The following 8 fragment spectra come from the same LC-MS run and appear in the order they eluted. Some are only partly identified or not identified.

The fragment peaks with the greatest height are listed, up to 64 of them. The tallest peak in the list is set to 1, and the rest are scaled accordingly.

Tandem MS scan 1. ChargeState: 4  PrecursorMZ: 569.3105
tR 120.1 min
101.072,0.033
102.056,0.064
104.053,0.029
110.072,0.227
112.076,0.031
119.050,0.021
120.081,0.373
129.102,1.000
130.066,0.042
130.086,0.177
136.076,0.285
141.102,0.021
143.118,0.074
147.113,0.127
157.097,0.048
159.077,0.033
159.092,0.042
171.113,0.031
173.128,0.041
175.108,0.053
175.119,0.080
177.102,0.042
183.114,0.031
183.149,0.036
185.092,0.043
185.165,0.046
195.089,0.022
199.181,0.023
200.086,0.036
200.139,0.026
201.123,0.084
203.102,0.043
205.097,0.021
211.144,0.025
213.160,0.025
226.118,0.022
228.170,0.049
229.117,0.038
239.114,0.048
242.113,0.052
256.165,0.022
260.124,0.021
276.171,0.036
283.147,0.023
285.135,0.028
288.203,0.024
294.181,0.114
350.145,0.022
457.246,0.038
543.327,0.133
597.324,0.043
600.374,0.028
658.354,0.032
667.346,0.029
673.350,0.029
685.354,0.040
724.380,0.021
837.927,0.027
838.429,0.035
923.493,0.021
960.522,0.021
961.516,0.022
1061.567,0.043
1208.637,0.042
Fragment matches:
mz,ion
129.102,y1-H2O
120.081,imm F
136.076,imm Y
110.072,imm H
130.086,y1-NH3
147.113,y1
294.181,y2
102.056,imm E
242.113,int(TTG-H2O)
228.170,b2
1061.567,y8
1208.637,y9
685.354,y5
457.246,y3
276.171,y2-H2O
838.429,y13++ isotope
673.350,y10++
667.346,y5-H2O
600.374,b6
837.927,y13++
211.144,b2-NH3
960.522,y7
260.124,int(TTG)
Peptide matches:
  VKTTGIVETHFTFKDLYFK [99%]

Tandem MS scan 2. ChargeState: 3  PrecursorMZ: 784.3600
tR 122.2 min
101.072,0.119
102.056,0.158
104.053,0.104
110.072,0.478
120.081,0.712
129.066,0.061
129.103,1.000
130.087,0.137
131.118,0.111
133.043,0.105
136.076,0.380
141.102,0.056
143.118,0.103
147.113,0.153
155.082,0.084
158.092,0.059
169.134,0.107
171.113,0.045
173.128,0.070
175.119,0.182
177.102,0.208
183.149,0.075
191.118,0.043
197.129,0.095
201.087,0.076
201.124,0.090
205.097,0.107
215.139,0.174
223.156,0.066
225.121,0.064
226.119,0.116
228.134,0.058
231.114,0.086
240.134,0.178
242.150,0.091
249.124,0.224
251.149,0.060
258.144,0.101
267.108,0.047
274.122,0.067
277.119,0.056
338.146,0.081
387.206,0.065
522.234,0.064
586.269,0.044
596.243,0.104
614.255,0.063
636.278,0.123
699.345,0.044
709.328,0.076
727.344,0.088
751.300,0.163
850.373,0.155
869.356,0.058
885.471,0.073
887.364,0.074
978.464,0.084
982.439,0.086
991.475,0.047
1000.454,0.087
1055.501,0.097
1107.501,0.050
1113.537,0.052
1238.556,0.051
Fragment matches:
mz,ion
129.103,y1-H2O
120.081,imm F
110.072,imm H
249.124,a2
751.300,y6
102.056,a1
850.373,y7
147.113,y1
130.087,y1-NH3
636.278,y5
101.072,imm Q
133.043,imm C(cam)
596.243,b5-H2O
104.053,imm M
258.144,y2-NH3
727.344,b6
1000.454,b8
982.439,b8-H2O
978.464,y8
338.146,int(AEH)
709.328,b6-H2O
201.087,int(AE)
887.364,b7
274.122,int(IC[Carbamidomethyl])
223.156,int(HI-CO)
387.206,int(IC[Carbamidomethyl]L)
522.234,y4
614.255,b5
251.149,int(HI)
869.356,b7-H2O
277.119,b2
1113.537,b9
1238.556,y10
1107.501,y9
267.108,int(EH)
699.345,a6
Peptide matches:
  EFAEHIC[Carbamidomethyl]LLMEKVN[Deamidated]NSC[Carbamidomethyl]QK [85%]

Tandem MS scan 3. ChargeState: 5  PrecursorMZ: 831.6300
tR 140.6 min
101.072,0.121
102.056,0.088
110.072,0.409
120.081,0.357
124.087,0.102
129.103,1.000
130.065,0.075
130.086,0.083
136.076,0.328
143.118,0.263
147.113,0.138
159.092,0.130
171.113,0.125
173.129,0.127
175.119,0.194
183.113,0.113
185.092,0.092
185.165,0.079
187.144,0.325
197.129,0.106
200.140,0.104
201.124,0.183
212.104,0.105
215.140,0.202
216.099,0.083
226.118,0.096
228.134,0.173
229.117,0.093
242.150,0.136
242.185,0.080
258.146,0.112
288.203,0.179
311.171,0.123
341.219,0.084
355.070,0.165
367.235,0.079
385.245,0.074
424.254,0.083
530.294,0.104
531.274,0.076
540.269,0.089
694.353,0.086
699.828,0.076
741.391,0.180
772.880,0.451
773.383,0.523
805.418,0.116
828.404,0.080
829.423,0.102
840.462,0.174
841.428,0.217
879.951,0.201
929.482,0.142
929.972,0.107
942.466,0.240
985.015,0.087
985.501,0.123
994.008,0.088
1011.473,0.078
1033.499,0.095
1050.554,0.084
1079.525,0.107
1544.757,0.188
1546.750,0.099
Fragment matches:
mz,ion
129.103,y1-H2O
773.383,y13++ isotope
772.880,y13++
879.951,y15++
1544.757,y13
741.391,b7
840.462,b8
929.482,y16++
147.113,y1
311.171,int(PNV)
985.501,y17-NH3++
258.146,y2-H2O
530.294,b5
829.423,y14++
102.056,imm E
994.008,y17++
1050.554,y18++
341.219,int(LNI)
130.086,y1-NH3
216.099,int(ASG)
242.185,b2
Peptide matches:
  KINSSPNVNTTASGVEDLNIIQ[Deamidated]VTIPDDDNERLSKVEK [80%]

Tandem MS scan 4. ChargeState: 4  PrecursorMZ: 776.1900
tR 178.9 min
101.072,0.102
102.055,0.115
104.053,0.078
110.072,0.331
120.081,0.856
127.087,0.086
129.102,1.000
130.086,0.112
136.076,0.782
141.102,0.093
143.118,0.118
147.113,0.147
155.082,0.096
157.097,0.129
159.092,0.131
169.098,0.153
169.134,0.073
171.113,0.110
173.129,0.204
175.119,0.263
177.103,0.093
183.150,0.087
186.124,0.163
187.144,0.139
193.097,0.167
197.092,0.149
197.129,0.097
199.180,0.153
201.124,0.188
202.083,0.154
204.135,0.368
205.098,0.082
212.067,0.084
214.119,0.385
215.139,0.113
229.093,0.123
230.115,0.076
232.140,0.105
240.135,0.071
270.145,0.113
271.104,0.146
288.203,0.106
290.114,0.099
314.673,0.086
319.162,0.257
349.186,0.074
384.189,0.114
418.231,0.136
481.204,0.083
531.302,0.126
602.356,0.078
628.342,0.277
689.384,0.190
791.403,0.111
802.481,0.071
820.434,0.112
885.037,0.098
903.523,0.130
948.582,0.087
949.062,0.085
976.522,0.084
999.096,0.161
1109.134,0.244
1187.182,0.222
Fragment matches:
mz,ion
129.102,y1-H2O
136.076,imm Y
214.119,b2
204.135,y2
319.162,y3
1109.134,y21++
1187.182,y23++
689.384,y7
186.124,a2
999.096,y19++
197.092,b2-NH3
147.113,y1
418.231,y4
903.523,y9
130.086,y1-NH3
101.072,imm Q
948.582,y18++
602.356,y6
Peptide matches:
  VNNSSLIGVGYTQTLRPGVKLTLSALVDGK as its M+1 isotope [90%]

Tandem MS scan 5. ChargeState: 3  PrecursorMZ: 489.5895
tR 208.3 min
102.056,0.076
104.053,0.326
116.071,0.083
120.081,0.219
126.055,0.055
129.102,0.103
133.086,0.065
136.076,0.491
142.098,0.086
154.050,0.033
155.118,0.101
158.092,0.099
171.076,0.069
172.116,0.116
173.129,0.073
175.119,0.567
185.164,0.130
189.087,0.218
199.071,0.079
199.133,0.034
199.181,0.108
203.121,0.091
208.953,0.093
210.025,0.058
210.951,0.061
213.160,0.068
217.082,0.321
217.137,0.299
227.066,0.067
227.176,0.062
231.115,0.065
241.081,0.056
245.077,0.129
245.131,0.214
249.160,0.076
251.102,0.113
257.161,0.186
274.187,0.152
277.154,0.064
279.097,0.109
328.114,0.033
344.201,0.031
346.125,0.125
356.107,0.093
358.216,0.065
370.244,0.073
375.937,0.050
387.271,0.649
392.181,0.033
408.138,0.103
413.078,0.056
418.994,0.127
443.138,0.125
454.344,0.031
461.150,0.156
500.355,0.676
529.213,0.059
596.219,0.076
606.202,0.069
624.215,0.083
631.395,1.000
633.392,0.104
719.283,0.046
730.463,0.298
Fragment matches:
mz,ion
631.395,y5
500.355,y4
387.271,y3
175.119,y1
136.076,imm Y
104.053,imm M
217.082,b2
217.137,int(MI-CO)
730.463,y6
189.087,a2
245.131,int(MI)
257.161,y2-NH3
461.150,b4
274.187,y2
185.164,int(LV-CO)
245.077,int(ED)
443.138,b4-H2O
346.125,b3
251.102,int(DY-CO)
279.097,int(DY)
199.181,int(II-CO)
408.138,int(EDY)
158.092,y1-NH3
203.121,int(VM-CO)
624.215,b5
199.071,b2-H2O
102.056,imm E
596.219,a5
249.160,int(YL-CO)
370.244,y3-NH3
606.202,b5-H2O
213.160,int(LV)
227.066,int(ED-H2O)
231.115,int(VM)
358.216,int(MII)
277.154,int(YL)
227.176,int(II)
719.283,b6-H2O
328.114,b3-H2O
392.181,int(DYL)
344.201,int(LVM)
Peptide matches:
  SEEDYLVMIIVR [99%]

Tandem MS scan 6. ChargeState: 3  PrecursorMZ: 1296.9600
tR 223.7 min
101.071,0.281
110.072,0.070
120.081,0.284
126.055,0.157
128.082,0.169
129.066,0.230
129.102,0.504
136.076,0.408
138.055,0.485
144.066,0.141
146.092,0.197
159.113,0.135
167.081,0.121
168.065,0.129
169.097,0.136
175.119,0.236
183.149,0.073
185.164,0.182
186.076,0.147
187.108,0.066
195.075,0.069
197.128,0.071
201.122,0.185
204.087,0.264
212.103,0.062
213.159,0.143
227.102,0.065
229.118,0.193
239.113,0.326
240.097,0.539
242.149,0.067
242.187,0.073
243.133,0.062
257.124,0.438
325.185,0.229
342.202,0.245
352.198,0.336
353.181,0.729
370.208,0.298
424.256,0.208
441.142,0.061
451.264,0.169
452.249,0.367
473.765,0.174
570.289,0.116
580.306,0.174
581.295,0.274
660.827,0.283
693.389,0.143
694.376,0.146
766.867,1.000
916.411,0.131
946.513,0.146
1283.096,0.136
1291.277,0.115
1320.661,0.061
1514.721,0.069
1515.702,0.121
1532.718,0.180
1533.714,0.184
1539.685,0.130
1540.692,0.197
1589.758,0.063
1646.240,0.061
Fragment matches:
mz,ion
766.867,y12++
353.181,b3-NH3
240.097,b2-NH3
257.124,b2
452.249,b4-NH3
352.198,b3-H2O
239.113,b2-H2O
370.208,b3
120.081,imm F
660.827,y10++
101.071,a1
581.295,b5-NH3
342.202,int(LVE)
175.119,y1
1540.692,b27-H2O++
229.118,int(VE)
201.122,int(VE-CO)
1533.714,y12 isotope
185.164,int(LV-CO)
1532.718,y12
473.765,y7++
580.306,b5-H2O
451.264,b4-H2O
946.513,y7
694.376,b6-NH3
693.389,b6-H2O
213.159,int(LV)
916.411,y15++
1539.685,y26++
1515.702,y12-NH3
1514.721,y12-H2O
242.149,int(QL)
212.103,int(NP)
243.133,int(EL)
1320.661,y10
Peptide matches:
  QQLVELVAEQADLEQTFNPSDPDC[Carbamidomethyl]VDRLLQC[Carbamidomethyl]TR as its M+1 isotope [90%]

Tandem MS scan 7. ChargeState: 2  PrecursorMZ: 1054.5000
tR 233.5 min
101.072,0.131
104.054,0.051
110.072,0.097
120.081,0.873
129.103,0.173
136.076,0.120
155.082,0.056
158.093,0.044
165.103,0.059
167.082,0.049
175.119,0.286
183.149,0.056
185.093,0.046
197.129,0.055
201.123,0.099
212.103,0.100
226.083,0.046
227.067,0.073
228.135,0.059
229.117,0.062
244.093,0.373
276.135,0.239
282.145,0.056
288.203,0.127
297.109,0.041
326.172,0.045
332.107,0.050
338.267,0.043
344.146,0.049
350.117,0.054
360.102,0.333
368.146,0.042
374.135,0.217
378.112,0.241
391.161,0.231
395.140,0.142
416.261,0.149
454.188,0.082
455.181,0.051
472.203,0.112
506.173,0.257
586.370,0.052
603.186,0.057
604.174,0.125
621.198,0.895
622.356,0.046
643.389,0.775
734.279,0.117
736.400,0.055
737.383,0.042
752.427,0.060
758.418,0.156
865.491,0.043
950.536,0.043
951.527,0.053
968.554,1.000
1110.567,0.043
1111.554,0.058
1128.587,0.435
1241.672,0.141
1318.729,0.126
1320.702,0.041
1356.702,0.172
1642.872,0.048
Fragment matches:
mz,ion
968.554,y9
621.198,b5-NH3
120.081,imm F
643.389,y6
1128.587,y10
244.093,int(QD)
175.119,y1
506.173,b4-NH3
276.135,int(FQ)
391.161,int(FQD)
1356.702,y12
758.418,y7
416.261,y3
395.140,b3
1241.672,y11
101.072,imm Q
288.203,y2
734.279,b6-NH3
472.203,int(QDLD)
201.123,int(DL-CO)
229.117,int(DL)
228.135,int(GGI)
1111.554,y10-NH3
951.527,y9-NH3
586.370,y5
344.146,int(DLD)
326.172,int(PLD)
158.093,y1-NH3
1110.567,y10-H2O
950.536,y9-H2O
Peptide matches:
  C[Carbamidomethyl]SFQDLDLC[Carbamidomethyl]PLDGGIQLR as its M+1 isotope [90%]

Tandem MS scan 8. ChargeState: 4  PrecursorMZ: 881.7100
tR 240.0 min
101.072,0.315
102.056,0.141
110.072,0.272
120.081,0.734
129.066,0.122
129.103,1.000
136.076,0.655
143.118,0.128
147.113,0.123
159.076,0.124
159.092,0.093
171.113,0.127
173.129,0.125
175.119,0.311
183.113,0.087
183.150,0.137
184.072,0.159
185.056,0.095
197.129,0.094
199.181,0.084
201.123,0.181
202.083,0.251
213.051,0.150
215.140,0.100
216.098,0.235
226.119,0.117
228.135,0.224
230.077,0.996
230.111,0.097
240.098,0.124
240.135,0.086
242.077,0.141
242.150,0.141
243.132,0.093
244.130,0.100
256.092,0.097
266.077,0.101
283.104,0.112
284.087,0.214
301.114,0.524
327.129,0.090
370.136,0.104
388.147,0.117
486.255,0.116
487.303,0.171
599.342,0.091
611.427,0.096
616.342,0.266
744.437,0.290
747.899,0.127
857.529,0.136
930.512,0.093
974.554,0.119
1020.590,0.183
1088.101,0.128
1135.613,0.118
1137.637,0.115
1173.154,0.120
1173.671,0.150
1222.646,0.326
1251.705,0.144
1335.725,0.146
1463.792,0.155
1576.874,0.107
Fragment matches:
mz,ion
230.077,b2
136.076,imm Y
301.114,b3
1222.646,y10
101.072,imm Q
175.119,y1
744.437,y6
616.342,y5
202.083,a2
216.098,int(SQ)
228.135,int(GVA)
284.087,b3-NH3
1020.590,y8
201.123,int(LS)
487.303,y4
1463.792,y12
213.051,b2-NH3
1335.725,y11
102.056,imm E
242.150,int(IQ)
857.529,y7
143.118,int(VA-CO)
1088.101,y18++
171.113,int(VA)
173.129,int(LS-CO)
159.076,int(AS)
1173.154,y20++
1135.613,y9
388.147,b4
486.255,int(LDKE)
1137.637,y19++
283.104,b3-H2O
1576.874,y13
370.136,b4-H2O
215.140,int(EI-CO)
244.130,int(DK)
243.132,int(EI)
183.113,int(LS-H2O)
Peptide matches:
  NDASQQTNYGVAVLDKEIIQLSDYLKEALQR as its M+1 isotope [90%]

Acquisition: In terms of species, the sample is from Homo sapiens. The sample: material: peripheral blood mononuclear cells; treatment: inflammatory stimulation; extract: nuclear proteins; method: Q Exactive LC-MS/MS. The digesting enzyme was trypsin. MS/MS fragmentation: HCD.